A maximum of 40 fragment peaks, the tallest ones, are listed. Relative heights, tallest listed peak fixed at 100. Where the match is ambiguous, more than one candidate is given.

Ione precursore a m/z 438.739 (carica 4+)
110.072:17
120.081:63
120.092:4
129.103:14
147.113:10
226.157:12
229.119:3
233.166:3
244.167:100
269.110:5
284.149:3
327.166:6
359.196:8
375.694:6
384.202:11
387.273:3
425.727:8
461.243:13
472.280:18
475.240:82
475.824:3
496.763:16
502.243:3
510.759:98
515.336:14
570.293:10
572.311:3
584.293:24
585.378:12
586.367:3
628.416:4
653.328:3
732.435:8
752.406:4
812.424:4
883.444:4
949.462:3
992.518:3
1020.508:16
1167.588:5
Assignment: HMDRLPQAAFIIDPK
Chance of being right: 99%
Mods: none
Elemental formula: C79H126N22O21S
Identified fragments: imm(H) = 110.072 | imm(F) = 120.081 | y1-H2O = 129.103 | y1 = 147.113 | y2-H2O = 226.157 | internal-ID = 229.119 | y2 = 244.167 | b2 = 269.110 | b5(2+) = 327.166 | y3 = 359.196 | b6(2+) = 375.694 | y4 = 472.280 | b8(2+) = 475.240 | b9-NH3(2+) = 502.243 | b9(2+) = 510.759 | b10(2+) = 584.293 | b5 = 653.328 | y6 = 732.435 | b8 = 949.462 | a9 = 992.518 | b9 = 1020.508 | b10 = 1167.588
Likely co-fragmented peptide: ITKNDLLQVIR (3+, m/z 438.27): y3 = 387.273 | y4 = 515.336 | b5 = 572.311 | y5 = 628.416

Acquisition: Experimental condition: material: cells; genotype: wild type; treatment: electron donor: ethanol; dose: 20 mM; medium: sulfate basal medium with cobalt and vitamin B12; time: mid-exponential phase. Digestion was done with trypsin. Run on Orbitrap Exploris 480, fragmented with HCD.